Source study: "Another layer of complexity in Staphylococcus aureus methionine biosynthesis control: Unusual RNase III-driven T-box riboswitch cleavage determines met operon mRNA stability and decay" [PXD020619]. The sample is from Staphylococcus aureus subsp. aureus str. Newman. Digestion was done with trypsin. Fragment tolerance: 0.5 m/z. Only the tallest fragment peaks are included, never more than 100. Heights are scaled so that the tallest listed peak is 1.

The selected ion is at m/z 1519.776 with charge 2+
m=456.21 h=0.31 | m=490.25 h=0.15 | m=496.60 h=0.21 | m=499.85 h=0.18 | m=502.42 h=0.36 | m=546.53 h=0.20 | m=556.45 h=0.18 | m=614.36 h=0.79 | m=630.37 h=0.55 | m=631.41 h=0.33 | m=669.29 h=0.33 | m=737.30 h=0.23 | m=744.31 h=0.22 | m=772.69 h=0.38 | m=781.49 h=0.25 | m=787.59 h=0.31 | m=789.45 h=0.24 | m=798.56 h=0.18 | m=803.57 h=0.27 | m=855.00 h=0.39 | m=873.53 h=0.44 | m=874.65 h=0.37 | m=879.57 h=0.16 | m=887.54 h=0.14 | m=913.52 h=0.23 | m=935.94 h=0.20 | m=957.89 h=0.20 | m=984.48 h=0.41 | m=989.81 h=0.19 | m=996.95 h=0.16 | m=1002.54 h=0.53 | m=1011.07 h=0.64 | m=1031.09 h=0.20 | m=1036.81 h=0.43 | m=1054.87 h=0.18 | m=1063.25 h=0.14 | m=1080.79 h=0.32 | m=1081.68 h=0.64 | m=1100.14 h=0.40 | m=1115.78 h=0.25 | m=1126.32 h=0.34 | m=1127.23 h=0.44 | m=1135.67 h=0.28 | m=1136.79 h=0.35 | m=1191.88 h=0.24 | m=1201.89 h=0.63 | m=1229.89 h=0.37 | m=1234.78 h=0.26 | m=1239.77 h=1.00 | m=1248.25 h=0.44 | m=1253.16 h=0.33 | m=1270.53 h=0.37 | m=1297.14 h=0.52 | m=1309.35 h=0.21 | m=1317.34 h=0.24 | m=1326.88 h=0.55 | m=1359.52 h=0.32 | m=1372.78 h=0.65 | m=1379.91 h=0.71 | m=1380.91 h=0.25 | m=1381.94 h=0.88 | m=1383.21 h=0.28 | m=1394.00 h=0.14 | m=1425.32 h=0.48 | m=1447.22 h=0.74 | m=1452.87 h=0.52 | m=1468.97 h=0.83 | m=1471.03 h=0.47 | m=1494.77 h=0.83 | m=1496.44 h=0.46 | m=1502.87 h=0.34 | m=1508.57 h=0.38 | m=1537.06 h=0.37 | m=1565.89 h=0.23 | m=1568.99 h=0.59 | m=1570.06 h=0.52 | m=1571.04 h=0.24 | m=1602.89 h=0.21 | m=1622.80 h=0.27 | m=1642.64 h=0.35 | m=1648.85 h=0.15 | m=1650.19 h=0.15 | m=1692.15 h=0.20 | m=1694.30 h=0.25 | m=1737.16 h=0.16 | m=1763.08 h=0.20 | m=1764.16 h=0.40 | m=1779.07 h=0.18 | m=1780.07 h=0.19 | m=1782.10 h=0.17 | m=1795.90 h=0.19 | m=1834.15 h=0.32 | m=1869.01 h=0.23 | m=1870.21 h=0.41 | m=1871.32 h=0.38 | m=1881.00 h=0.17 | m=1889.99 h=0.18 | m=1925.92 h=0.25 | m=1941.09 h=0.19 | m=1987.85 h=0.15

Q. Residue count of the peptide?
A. The peptide has 28 residues.

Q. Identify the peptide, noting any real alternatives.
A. FIQGVIEGASPASNVTSHQLEELELNQK
Confidence: confident
Other possibilities: none close

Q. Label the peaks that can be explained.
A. y4 = 502.42 | y5 = 631.41 | b7 = 787.59 | y7 = 873.53 | a9 = 887.54 | y8 or b10 = 1002.54 | b11-H2O = 1081.68 | y9 = 1115.78 | b13-H2O = 1239.77 | y24++ = 1297.14 | y13 = 1568.99 | y13 13C = 1570.06 | y15 = 1782.10 | b18 = 1795.90 | y16 = 1869.01

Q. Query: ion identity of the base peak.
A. That's b13-H2O at m/z 1239.77, in other words the first 13 residues (FIQGVIEGASPAS), charge 1+ after loss of water.

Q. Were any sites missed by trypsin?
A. Missed cleavages: none.